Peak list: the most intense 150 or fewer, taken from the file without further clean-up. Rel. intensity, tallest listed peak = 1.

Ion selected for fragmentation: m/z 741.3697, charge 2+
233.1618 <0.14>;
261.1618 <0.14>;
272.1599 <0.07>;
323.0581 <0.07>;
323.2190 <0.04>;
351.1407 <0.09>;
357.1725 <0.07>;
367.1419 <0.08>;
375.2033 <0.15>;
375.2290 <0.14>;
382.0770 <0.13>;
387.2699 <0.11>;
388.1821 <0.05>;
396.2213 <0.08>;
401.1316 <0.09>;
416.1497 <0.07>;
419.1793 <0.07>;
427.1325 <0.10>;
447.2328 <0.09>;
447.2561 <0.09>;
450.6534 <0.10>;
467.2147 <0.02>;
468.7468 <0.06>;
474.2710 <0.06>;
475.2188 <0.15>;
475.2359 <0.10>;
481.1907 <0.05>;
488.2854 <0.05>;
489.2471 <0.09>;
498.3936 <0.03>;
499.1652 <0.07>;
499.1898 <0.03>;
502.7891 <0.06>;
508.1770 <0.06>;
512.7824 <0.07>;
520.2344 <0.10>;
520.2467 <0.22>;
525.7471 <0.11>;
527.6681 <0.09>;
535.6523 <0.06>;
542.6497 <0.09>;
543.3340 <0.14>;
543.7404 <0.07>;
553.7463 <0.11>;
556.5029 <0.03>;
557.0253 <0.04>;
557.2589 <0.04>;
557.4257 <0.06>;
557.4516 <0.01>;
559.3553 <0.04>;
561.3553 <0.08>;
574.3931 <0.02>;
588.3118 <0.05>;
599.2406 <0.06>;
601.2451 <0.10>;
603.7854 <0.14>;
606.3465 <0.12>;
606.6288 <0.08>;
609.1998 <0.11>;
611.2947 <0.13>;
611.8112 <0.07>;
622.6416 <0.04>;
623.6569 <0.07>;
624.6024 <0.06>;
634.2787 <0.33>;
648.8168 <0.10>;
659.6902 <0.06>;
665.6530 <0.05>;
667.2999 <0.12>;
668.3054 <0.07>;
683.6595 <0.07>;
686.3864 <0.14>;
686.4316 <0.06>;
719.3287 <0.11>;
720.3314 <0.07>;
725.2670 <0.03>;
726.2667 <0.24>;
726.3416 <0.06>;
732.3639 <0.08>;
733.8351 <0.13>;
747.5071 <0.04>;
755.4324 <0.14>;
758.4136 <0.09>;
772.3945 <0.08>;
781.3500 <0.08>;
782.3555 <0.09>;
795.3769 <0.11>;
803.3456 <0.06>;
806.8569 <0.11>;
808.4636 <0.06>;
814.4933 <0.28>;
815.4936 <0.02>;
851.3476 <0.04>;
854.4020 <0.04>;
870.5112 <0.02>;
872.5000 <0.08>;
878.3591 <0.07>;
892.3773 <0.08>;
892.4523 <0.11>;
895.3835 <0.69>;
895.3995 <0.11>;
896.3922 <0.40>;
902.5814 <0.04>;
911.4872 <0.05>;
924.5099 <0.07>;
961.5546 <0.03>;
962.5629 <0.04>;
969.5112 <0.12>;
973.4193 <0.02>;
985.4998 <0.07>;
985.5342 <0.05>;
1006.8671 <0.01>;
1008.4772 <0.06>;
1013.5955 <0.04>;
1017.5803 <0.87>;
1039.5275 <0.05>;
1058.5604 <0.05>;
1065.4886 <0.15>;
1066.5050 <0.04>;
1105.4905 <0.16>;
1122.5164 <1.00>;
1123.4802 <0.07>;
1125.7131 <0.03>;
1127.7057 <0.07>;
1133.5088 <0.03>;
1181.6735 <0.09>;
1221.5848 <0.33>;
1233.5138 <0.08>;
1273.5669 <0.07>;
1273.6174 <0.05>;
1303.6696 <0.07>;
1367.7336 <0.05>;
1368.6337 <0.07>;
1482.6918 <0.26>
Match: LFVGGLNFNTDER
Match probability: 0.99
Monoisotopic mass: 1480.7310 Da
Explained intensity: 30%
Backbone bonds with an ion: 9 of 12
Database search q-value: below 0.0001
Protein's organism: Bos taurus
Neutral mass: 1480.725 Da
Order not fixed by the main ion series: T10-R13
What each peak is: 233.16 -> a2, 261.16 -> b2, 375.20 -> LNF internal, 474.27 -> b5, 489.25 -> LNFN internal, 520.23 -> y4, 611.29 -> y11 2+, 634.28 -> y5, 732.36 -> prec-H2O 2+, 781.35 -> y6, 878.36 -> y7-NH3, 895.38 -> y7, 896.39 -> y7 isotope, 1008.48 -> y8, 1065.49 -> y9, 1105.49 -> y10-NH3, 1122.52 -> y10, 1221.58 -> y11, 1368.63 -> y12

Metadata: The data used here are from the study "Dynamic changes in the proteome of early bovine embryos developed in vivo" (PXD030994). The sample was taken from Bos taurus. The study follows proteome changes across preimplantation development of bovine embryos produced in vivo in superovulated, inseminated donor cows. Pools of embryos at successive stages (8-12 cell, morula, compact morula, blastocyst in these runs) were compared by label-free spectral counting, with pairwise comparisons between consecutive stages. Sample conditions: strain: Holstein (donor dams); material: pooled embryos; setting: developed in vivo; time: 8-12 cell stage. The digestion used trypsin. Instrument: timsTOF Pro.